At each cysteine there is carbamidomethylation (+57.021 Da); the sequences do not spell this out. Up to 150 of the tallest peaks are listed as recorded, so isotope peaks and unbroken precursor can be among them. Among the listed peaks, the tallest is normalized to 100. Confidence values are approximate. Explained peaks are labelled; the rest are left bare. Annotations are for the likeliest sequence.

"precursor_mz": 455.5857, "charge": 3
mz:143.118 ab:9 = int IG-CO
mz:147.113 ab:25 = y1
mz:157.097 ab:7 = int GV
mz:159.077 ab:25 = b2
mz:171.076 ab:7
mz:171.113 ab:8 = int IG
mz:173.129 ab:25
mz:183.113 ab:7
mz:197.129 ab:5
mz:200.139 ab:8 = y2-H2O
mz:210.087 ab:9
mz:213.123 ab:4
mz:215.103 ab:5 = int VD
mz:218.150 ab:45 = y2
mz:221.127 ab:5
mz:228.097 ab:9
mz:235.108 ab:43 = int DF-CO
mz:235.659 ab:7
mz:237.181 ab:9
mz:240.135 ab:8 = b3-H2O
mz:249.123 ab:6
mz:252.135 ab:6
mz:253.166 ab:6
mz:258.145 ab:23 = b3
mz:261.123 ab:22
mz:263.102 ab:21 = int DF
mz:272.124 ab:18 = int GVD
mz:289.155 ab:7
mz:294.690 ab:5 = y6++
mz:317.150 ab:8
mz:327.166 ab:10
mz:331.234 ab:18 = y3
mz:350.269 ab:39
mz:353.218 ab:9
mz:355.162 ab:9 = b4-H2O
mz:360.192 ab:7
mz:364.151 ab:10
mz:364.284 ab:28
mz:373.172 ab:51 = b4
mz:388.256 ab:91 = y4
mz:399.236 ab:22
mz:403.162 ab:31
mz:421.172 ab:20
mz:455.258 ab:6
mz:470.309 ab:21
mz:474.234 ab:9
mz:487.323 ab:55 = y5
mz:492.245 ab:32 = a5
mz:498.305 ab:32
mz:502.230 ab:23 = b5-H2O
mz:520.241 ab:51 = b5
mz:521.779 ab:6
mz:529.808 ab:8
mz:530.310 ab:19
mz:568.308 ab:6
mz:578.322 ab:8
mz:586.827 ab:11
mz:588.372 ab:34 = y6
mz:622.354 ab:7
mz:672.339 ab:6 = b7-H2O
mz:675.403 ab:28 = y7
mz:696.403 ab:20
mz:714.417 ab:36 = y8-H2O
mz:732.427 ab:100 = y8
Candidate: TGVDFIGSTVGLAK - high, 99%
Monoisotopic mass: 1363.7347 Da
Mass error: +0.4 ppm
Matched intensity: 62%
Cleavages seen: 12 of 13
Organism: Mus musculus
Measured neutral mass: 1363.735 Da
Residues the ladder does not order: T1-G2

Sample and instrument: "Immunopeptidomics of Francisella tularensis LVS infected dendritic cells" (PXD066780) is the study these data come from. Measurement was carried out with no protease digestion. Instrument = Q Exactive.